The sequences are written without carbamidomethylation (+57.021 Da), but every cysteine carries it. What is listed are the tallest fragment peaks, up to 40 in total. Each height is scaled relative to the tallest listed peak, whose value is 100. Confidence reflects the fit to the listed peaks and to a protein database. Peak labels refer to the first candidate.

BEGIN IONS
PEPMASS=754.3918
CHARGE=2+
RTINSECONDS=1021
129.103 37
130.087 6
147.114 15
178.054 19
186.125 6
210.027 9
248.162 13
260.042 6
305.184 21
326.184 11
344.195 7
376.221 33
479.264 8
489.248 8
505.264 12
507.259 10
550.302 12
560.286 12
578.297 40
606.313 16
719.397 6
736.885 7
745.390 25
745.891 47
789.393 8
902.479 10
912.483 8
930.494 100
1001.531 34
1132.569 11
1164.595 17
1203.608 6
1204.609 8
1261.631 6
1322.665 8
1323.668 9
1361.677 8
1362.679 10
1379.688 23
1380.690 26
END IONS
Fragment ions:
147.114: y1
248.162: y2
305.184: y3
376.221: y4
505.264: y5
606.313: y6
719.397: y7
930.494: y9
1001.531: y10
1164.595: y11
1322.665: y13
1379.688: y14
186.125: b2
344.195: b4
507.259: b5
578.297: b6
789.393: b8
902.479: b9
1132.569: b11
1203.608: b12
1361.677: b14
129.103: y1-18
130.087: y1-17
912.483: y9-18
326.184: b4-18
489.248: b5-18
560.286: b6-18
479.264: a5
550.302: a6
745.390: precursor-18(2+)
1204.609: b12 M+1
1323.668: y13 M+1
1362.679: b14 M+1
1380.690: y14 M+1
First choice: KGGTYAPNLTEAGTK (prob. 99%)
Modifications: none
Formula: C65H106N18O23
Cleavages seen: 12 of 14
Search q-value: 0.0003
Residues the ladder does not order: G3-T4, P7-N8

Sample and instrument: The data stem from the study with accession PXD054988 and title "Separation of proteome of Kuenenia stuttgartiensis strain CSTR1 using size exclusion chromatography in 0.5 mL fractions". Origin (species): Candidatus Kuenenia stuttgartensis. Experimental condition: run type: fraction series; strain: CSTR1; material: cell extract; extract: size exclusion fraction F3 (0.5 mL); fraction: F3. The peptides result from digestion with trypsin. Fragment spectra were generated by HCD and measured on Orbitrap Fusion.